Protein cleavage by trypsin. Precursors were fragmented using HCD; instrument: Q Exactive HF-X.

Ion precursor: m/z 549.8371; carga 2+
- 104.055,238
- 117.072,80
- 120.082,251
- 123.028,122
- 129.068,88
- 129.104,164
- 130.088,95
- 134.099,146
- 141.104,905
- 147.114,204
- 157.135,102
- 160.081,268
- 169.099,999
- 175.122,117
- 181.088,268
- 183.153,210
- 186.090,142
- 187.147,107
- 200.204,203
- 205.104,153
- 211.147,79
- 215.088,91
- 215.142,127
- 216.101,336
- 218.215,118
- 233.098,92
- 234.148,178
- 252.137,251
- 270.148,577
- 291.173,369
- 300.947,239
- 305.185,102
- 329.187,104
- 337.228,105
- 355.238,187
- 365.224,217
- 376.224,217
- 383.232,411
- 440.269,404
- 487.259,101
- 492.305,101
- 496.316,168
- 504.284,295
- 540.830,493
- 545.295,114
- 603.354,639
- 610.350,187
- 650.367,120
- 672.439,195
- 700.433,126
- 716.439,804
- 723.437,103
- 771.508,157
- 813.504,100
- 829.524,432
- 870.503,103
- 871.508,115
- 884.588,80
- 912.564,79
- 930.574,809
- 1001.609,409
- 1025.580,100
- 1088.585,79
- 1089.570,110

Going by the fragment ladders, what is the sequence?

The precursor at m/z 549.8371, charge 2+, has a neutral mass of 1097.660 Da.

y-ion series, C-terminus onward, starting at 19.018 (water plus a proton):
y1 147.114: +128.096 = K
y2 234.148: +87.034 = S
y3 305.185: +71.037 = A
y4 376.224: +71.039 = A
y5 504.284: +128.060 = Q
y6 603.354: +99.070 = V
y7 716.439: +113.085 = L/I
y8 829.524: +113.085 = L/I
y9 930.574: +101.050 = T
y10 1001.609: +71.035 = A
Final y -> MH+: 97.06 = P

Take a proton (1.007) as the start and read the b series from the N-terminus:
b2 169.099: +168.092 = a gap, perhaps A + P
b3 270.148: +101.049 = T
b4 383.232: +113.084 = L/I
b5 496.316: +113.084 = L/I

The peptide assignment is PATLLVQAASK, for which the calculated mass is 1097.644 Da. The mass differences alone cannot distinguish L from I.

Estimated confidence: very high
Fragment annotation:
ion	m/z
y1-18	129.10
y1-17	130.09
a2	141.10
y1	147.11
b2	169.10
TL-28 internal	187.15
TL internal	215.14
y2	234.15
b3-18	252.14
b3	270.15
y3	305.19
a4	355.24
b4-18	365.22
y4	376.22
b4	383.23
y5-17	487.26
y10-18^2	492.31
b5	496.32
y5	504.28
precursor-18^2	540.83
y6	603.35
y7	716.44
y8	829.52
y9-18	912.56
y9	930.57
y10	1001.61